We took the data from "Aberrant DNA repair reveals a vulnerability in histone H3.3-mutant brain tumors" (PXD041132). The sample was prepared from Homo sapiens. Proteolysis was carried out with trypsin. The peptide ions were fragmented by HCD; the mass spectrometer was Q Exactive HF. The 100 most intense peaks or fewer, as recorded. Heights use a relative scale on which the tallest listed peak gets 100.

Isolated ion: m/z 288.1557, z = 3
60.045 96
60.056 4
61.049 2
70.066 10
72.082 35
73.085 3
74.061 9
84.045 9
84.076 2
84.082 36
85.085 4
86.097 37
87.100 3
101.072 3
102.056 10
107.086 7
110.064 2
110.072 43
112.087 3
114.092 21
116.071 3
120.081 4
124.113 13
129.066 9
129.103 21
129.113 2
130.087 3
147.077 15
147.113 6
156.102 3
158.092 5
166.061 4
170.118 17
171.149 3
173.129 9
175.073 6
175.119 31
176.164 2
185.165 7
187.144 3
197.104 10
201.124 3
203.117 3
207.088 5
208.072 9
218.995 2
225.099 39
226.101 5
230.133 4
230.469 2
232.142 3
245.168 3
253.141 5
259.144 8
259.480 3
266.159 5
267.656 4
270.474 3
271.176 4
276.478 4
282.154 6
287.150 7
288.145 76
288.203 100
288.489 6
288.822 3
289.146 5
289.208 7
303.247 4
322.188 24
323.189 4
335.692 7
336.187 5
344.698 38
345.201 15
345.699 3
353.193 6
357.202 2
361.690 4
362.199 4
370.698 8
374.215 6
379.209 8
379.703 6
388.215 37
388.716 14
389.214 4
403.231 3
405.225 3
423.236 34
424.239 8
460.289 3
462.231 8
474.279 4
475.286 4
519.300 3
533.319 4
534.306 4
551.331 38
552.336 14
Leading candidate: SSHKTFR [confident]
Theoretical neutral mass: 861.4457 Da | Precursor error: -0.5 ppm | Intensity explained: 53% | Protein's organism: Homo sapiens | Measured neutral mass: 861.445 Da | Residues the ladder does not order: none
Peak labels:
a1: 60.045
a1 M+1: 61.049
immonium T: 74.061
immonium K-17: 84.082
immonium K-17 M+1: 85.085
immonium H: 110.072
immonium R-17: 112.087
immonium F: 120.081
immonium R: 129.113
a2: 147.077
y1-17: 158.092
b2: 175.073
y1: 175.119
internal-SH-28: 197.104
y3-18^2: 203.117
internal-SH-18: 207.088
internal-SH: 225.099
internal-SH M+1: 226.101
y6^3: 259.144
y6^3 M+1: 259.480
internal-HK: 266.159
y4-17^2: 267.656
precursor-18^3: 282.154
y2: 322.188
y2 M+1: 323.189
y5-18^2: 335.692
y5-17^2: 336.187
y5^2: 344.698
y5^2 M+1: 345.201
y5^2 M+2: 345.699
internal-SHK: 353.193
y6-18^2: 379.209
y6-17^2: 379.703
y6^2: 388.215
y6^2 M+1: 388.716
y6^2 M+2: 389.214
y3-18: 405.225
y3: 423.236
y3 M+1: 424.239
y4-18: 533.319
y4-17: 534.306
y4: 551.331
y4 M+1: 552.336